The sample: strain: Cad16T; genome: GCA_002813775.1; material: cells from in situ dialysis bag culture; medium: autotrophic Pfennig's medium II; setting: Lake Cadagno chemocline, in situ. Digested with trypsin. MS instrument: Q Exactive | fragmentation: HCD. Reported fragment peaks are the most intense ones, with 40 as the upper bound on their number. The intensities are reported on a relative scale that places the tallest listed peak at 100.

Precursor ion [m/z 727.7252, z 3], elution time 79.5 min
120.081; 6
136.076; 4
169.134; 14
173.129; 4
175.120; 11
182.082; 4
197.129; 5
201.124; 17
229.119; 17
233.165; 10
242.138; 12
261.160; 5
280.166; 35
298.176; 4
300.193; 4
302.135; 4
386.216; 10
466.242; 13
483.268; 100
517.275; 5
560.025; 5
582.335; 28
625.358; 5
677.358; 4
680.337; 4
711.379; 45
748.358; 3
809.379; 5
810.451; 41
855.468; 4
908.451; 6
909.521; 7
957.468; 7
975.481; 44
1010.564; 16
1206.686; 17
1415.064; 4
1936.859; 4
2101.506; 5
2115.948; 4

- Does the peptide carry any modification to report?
  Modifications to report: none.

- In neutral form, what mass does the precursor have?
  It comes to 2180.154 Da, via (m/z − 1.00728) × 3.

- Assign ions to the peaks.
  120.081 immonium F
169.134 internal PV-CO
173.129 internal VT-CO
175.120 y(1)
197.129 internal PV
201.124 internal VT
229.119 internal VE
233.165 a(2)
242.138 y(4)^2+
261.160 b(2)
280.166 internal PVT-H2O
298.176 internal PVT
300.193 internal VTV
302.135 internal TEA
386.216 y(3)
466.242 y(4)-NH3
483.268 y(4)
582.335 y(5)
625.358 internal PVTVVE
711.379 y(6)
748.358 b(7)
810.451 y(7)
909.521 y(8)
957.468 b(9)-H2O
975.481 b(9)
1010.564 y(9)
1206.686 y(11)

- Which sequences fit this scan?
  1. IFTEAGENIPVTVVEVPPNR (0.99)

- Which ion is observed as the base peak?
  The ion y(4) gives the peak at m/z 483.268; it corresponds to the last 4 residues (PPNR), charge 1+.

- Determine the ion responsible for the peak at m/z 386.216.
  The ion at m/z 386.216 is y(3), corresponding to the last 3 residues (PNR), charge 1+.